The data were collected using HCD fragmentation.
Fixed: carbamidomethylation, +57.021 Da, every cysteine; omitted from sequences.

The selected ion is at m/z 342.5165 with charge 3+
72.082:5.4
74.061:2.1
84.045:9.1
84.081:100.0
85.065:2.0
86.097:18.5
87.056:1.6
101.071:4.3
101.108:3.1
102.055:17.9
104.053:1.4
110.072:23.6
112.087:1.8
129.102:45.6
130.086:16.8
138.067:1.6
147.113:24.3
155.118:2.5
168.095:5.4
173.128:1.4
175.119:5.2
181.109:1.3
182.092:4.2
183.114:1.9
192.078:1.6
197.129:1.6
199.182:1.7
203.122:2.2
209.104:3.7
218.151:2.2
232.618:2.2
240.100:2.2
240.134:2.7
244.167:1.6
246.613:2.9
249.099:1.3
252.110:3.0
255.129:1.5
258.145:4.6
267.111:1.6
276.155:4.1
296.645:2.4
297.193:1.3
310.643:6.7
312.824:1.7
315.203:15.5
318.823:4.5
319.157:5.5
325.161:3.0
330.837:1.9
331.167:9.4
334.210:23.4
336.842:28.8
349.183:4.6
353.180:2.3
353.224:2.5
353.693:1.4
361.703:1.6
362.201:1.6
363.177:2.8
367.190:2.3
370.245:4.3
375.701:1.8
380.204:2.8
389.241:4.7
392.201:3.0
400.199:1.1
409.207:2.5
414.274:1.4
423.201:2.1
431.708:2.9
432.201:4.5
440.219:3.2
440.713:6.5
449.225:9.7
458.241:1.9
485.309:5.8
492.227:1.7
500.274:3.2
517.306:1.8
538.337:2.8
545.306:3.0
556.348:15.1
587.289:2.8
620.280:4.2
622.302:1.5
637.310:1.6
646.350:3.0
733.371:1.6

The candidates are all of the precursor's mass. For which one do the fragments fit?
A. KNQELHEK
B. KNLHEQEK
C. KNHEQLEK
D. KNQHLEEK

Answer C: KNHEQLEK. b and y ions matched in the spectrum: 7 for A, 7 for B, 14 for C and 7 for D.

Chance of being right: 99%
Peaks accounted for: 74.061 -> y1(2+); 84.045 -> Imm-E-H2O; 84.081 -> Imm-K-NH3; 86.097 -> Imm-L/I; 87.056 -> Imm-N; 101.071 -> Imm-Q; 101.108 -> a1; 102.055 -> Imm-E; 110.072 -> Imm-H; 129.102 -> y1-H2O; 130.086 -> y1-NH3; 147.113 -> y1; 182.092 -> b3-NH3(2+); 246.613 -> b4-NH3(2+); 255.129 -> b4(2+); 258.145 -> y2-H2O; 276.155 -> y2; 310.643 -> b5-NH3(2+); 319.157 -> b5(2+); 336.842 -> parent-NH3(3+); 363.177 -> b3-NH3; 367.190 -> b6-NH3(2+); 375.701 -> b6(2+); 380.204 -> b3; 389.241 -> y3; 392.201 -> y6(2+); 431.708 -> b7-NH3(2+); 440.219 -> b7(2+); 440.713 -> y7-NH3(2+); 449.225 -> y7(2+); 492.227 -> b4-NH3; 500.274 -> y4-NH3; 517.306 -> y4; 620.280 -> b5-NH3; 637.310 -> b5; 646.350 -> y5; 733.371 -> b6-NH3